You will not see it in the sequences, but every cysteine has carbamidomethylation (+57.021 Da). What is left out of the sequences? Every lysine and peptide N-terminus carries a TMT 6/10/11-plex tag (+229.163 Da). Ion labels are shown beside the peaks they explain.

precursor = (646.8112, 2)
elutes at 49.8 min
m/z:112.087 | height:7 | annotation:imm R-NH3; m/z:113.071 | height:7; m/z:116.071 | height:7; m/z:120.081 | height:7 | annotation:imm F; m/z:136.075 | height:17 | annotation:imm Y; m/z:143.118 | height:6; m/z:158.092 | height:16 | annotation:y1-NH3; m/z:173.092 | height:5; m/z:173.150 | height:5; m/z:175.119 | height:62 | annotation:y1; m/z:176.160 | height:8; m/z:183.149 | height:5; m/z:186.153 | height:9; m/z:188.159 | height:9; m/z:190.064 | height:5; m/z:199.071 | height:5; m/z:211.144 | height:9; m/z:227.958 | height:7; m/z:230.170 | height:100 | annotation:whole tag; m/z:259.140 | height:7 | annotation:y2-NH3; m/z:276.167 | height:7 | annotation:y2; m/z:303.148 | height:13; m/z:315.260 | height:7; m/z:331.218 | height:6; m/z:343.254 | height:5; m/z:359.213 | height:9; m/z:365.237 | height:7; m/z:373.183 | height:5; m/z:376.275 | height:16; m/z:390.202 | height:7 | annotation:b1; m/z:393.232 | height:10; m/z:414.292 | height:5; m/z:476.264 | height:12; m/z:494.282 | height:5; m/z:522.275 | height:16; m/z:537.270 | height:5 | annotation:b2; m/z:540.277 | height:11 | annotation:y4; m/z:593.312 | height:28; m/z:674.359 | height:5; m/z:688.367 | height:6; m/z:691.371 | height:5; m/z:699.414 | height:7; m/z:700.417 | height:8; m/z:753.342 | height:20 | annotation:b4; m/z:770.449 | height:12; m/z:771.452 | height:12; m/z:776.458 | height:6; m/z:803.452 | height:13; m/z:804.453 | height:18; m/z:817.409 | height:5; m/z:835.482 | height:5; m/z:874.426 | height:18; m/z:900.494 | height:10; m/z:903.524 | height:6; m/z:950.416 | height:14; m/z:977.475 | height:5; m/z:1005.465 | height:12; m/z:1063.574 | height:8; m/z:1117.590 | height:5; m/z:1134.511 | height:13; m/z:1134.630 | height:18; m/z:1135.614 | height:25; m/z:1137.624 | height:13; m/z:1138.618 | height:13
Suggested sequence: CFTDYTTR (99%)
Modified residues: only the fixed ones
Chemical formula: C53[13C]4H86N13[15N]O18S
Error: +0.7 ppm
Explained intensity: 35%
Backbone bonds with an ion: 5 of 7
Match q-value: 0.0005
Protein: LD30467p (M1BP, Q9VHM3)
Location: 315-322
Taxon: Drosophila melanogaster
Neutral mass: 1291.608 Da

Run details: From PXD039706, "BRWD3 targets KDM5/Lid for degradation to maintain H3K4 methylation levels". This one is from Drosophila melanogaster. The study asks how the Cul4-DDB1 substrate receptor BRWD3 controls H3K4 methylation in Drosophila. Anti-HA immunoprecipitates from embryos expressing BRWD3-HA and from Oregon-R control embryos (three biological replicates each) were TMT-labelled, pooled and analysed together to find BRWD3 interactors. Cleavage enzyme: trypsin. Fragment spectra were generated by HCD and measured on Orbitrap Fusion.